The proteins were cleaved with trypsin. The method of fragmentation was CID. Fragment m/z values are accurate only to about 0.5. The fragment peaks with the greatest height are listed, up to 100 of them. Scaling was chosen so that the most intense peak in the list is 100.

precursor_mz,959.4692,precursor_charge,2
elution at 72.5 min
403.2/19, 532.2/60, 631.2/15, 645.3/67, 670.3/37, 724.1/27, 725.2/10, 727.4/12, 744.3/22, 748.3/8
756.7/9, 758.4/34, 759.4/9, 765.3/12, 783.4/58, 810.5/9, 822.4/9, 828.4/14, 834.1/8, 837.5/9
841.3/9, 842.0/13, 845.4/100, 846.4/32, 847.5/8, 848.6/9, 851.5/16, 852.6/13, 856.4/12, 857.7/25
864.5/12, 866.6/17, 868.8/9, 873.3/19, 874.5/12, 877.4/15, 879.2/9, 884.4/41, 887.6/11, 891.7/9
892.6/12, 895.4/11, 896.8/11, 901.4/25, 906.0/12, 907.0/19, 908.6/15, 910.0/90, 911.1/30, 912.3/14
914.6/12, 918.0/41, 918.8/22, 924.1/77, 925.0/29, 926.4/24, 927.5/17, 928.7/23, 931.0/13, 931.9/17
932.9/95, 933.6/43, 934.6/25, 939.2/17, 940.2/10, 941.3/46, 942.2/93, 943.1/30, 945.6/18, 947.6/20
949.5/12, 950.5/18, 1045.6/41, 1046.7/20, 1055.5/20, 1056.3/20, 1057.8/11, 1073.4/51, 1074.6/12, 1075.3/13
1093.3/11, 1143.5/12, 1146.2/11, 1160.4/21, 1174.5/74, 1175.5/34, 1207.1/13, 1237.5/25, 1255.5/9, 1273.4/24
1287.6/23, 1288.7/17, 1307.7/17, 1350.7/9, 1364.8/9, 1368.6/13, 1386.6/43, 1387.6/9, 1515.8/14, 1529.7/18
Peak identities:
* 403.2 = y3
* 532.2 = y4
* 645.3 = y5
* 758.4 = y6
* 845.4 = y7
* 1045.6 = y9
* 1174.5 = y10
* 1287.6 = y11
* 1529.7 = y13
* 765.3 = y13^2
* 631.2 = b5
* 744.3 = b6
* 873.3 = b7
* 1073.4 = b9
* 1160.4 = b10
* 1386.6 = b12
* 1515.8 = b13
* 828.4 = y7-NH3
* 856.4 = b7-NH3
* 1055.5 = b9-H2O
* 1143.5 = b10-NH3
* 1255.5 = b11-H2O
* 1368.6 = b12-H2O
* 950.5 = precursor-H2O^2
* 759.4 = y6 13C
* 846.4 = y7 13C
* 874.5 = b7 13C
* 1046.7 = y9 13C
* 1074.6 = b9 13C
* 1175.5 = y10 13C
* 1288.7 = y11 13C
* 1387.6 = b12 13C
Match: DC(cam)INQIESLSLLENNR
Estimated confidence: 0.99
PTMs: carbamidomethylation on C2; Molecular formula: C78H132N24O30S; Calculated mass: 1916.9262 Da; Error: -1.2 ppm; Share of listed intensity explained: 37%; Neutral mass: 1916.924 Da